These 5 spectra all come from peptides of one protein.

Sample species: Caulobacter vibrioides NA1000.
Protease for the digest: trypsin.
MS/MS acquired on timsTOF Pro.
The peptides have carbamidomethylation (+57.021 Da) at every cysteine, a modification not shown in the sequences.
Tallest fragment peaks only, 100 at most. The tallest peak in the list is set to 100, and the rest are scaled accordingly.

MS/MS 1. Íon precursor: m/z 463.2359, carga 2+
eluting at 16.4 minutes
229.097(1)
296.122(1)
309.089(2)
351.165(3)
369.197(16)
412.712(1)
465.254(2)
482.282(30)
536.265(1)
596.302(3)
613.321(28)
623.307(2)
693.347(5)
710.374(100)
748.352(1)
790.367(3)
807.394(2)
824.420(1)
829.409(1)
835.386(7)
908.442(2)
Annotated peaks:
- 296.12: b3-NH3
- 369.20: y3
- 412.71: y7(2+)
- 465.25: y4-NH3
- 482.28: y4
- 536.27: internal PMLGH
- 596.30: y5-NH3
- 613.32: y5
- 693.35: y6-NH3
- 710.37: y6
- 807.39: y7-NH3
- 824.42: y7
Call: TNPMLGHR
Confidence in the match: confident, 99%

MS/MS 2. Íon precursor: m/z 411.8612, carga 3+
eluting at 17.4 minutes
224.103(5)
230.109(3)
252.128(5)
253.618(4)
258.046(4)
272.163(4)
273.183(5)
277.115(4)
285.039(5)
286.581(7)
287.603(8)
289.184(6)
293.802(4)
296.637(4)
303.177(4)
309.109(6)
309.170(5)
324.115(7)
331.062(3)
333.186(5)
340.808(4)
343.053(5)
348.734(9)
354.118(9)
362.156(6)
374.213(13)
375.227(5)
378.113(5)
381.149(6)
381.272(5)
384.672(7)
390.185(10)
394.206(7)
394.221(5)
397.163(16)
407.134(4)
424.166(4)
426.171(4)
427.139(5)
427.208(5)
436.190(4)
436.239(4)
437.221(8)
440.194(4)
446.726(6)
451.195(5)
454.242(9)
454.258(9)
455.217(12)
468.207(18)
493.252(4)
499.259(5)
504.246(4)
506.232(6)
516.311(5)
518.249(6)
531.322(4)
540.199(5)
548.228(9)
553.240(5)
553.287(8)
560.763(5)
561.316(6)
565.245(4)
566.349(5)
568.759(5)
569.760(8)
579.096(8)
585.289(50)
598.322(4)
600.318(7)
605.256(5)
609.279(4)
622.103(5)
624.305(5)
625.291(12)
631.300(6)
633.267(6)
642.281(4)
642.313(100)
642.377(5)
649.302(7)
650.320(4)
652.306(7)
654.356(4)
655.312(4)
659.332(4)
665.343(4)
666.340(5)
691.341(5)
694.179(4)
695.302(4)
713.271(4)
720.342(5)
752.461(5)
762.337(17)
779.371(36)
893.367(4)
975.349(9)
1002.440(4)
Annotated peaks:
- 296.64: b5(2+)
- 324.12: b3-H2O
- 390.19: y7(2+)
- 397.16: internal GMHA
- 436.24: y4-H2O
- 437.22: y4-NH3
- 446.73: y8(2+)
- 454.26: y4
- 455.22: b4
- 504.25: y9(2+)
- 568.76: y10(2+)
- 585.29: y5
- 625.29: y6-NH3
- 642.31: y6
- 649.30: b6
- 762.34: b7-H2O
- 779.37: y7
Call: PEDIHGMHAAR
Confidence in the match: confident, 99%

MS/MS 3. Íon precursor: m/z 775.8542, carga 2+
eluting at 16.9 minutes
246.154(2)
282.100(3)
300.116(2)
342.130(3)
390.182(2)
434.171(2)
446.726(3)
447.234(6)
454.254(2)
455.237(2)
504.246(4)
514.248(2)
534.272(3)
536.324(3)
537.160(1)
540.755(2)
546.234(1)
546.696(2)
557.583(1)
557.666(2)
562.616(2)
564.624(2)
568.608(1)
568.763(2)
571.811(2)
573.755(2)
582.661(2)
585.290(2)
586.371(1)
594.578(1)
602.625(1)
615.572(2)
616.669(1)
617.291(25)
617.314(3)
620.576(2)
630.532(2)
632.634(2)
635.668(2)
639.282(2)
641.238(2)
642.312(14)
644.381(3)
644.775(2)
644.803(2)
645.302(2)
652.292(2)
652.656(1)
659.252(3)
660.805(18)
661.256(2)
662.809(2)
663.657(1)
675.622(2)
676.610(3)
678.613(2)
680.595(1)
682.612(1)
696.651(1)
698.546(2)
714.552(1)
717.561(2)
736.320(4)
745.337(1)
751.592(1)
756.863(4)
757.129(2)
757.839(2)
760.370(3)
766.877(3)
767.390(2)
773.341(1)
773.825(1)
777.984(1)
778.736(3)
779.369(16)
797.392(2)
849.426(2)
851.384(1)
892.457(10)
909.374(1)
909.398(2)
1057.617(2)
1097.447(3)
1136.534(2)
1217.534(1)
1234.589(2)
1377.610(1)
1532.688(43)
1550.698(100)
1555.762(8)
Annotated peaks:
- 246.15: y2
- 300.12: b3-H2O
- 342.13: internal PED
- 446.73: y8(2+)
- 454.25: y4
- 504.25: y9(2+)
- 568.76: y10(2+)
- 585.29: y5
- 617.29: y11(2+)
- 641.24: b6-H2O
- 642.31: y6
- 652.29: y12-NH3(2+)
- 659.25: b6
- 660.81: y12(2+)
- 779.37: y7
- 892.46: y8
- 909.40: b8
- 1097.45: b10
- 1136.53: y10
- 1550.70: prec
Call: ETSPEDIHGMHAAR
Confidence in the match: confident, 99%

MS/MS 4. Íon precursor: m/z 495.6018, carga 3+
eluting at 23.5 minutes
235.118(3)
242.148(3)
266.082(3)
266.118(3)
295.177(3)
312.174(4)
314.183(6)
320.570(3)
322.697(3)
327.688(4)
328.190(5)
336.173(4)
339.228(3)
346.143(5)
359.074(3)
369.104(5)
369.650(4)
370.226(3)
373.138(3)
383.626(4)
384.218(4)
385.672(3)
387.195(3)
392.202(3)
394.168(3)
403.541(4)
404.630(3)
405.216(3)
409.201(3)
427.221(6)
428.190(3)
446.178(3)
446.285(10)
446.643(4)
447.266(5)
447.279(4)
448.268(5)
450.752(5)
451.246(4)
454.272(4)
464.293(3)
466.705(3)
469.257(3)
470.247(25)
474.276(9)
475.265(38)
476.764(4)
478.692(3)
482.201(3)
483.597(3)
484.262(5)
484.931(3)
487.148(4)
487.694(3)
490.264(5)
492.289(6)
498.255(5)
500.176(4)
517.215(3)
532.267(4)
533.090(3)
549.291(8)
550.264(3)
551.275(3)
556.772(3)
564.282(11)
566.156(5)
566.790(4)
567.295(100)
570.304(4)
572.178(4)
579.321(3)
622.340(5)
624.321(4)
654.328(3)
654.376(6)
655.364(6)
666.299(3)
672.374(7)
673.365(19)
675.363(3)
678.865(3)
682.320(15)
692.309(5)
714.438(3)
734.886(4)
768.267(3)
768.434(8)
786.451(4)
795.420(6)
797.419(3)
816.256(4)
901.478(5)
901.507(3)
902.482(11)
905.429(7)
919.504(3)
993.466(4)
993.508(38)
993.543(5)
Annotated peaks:
- 235.12: internal HP
- 242.15: b2
- 295.18: b5(2+)
- 312.17: y2
- 450.75: b8-H2O(2+)
- 451.25: b8-NH3(2+)
- 464.29: a4
- 470.25: y4
- 474.28: b4-H2O
- 475.27: b4-NH3
- 492.29: b4
- 549.29: y5-H2O
- 550.26: y5-NH3
- 556.77: y10-H2O(2+)
- 567.30: y5
- 622.34: y11(2+)
- 672.37: b6-H2O
- 673.37: b6-NH3
- 678.87: y12(2+)
- 682.32: y6
- 786.45: b7-NH3
- 795.42: y7
- 901.48: b8-NH3
- 993.51: y9
Call: QLLHPTIDPSAHR
Confidence in the match: confident, 99%

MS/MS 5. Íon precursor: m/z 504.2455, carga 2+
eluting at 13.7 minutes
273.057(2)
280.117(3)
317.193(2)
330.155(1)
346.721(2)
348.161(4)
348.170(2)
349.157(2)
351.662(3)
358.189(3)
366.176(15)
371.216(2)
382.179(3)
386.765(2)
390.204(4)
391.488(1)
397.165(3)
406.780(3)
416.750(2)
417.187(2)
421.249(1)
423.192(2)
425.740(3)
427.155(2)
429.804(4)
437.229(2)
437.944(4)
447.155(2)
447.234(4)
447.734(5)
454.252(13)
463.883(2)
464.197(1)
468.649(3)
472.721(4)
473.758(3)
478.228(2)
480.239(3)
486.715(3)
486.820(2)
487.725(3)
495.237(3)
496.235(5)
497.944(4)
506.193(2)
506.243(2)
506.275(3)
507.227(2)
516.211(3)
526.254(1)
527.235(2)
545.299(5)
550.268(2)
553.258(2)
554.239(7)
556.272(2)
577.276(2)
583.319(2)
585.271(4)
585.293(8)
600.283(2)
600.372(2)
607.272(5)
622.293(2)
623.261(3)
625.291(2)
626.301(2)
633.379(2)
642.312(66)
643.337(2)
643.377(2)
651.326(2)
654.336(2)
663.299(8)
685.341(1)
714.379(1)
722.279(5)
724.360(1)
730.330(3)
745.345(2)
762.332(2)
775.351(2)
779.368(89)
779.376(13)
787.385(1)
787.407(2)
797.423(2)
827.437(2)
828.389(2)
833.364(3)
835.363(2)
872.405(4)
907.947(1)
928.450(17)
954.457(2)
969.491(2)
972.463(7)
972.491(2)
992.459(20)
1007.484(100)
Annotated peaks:
- 317.19: y3
- 348.17: b3-H2O
- 366.18: b3
- 397.17: internal GMHA
- 417.19: b8(2+)
- 423.19: b4
- 437.23: y4-NH3
- 454.25: y4
- 495.24: prec-H2O(2+)
- 554.24: b5
- 585.29: y5
- 625.29: y6-NH3
- 642.31: y6
- 762.33: b7
- 779.38: y7
- 833.36: b8
- 1007.48: prec
Call: DIHGMHAAR
Confidence in the match: confident, 99%

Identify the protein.
Pyruvate, phosphate dikinase (CCNA_01538, A0A0H3C7L8).

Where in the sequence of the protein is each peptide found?
QLLHPTIDPSAHR (397-409), ETSPEDIHGMHAAR (450-463), PEDIHGMHAAR (453-463), DIHGMHAAR (455-463), TNPMLGHR (678-685).

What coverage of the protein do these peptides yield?
35 of the 896 residues, or 4%.